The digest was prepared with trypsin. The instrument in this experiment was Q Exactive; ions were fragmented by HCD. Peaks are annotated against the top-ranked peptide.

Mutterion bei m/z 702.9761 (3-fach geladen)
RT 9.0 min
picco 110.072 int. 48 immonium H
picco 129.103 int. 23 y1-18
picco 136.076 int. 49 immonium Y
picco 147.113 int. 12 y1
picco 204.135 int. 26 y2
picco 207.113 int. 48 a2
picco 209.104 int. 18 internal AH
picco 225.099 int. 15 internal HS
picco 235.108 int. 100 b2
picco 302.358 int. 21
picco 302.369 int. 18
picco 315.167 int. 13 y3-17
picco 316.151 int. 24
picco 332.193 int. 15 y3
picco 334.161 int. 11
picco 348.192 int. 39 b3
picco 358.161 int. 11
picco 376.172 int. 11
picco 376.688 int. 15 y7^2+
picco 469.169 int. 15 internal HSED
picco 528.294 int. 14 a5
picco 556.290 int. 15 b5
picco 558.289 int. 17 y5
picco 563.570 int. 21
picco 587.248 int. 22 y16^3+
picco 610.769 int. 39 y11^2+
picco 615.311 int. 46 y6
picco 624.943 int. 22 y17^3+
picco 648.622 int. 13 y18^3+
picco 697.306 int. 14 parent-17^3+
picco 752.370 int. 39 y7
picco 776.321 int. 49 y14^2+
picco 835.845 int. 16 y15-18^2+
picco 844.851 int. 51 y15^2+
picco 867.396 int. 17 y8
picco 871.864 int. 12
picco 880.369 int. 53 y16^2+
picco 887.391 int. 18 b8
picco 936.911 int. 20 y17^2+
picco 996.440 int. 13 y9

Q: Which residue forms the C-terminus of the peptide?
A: That is lysine (K).

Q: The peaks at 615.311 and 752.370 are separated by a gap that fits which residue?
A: The observed gap, 137.059, agrees with the residue mass of histidine (H), 137.059.

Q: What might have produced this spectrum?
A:
  YAIAHSEDSHEDHGPEQGK	99%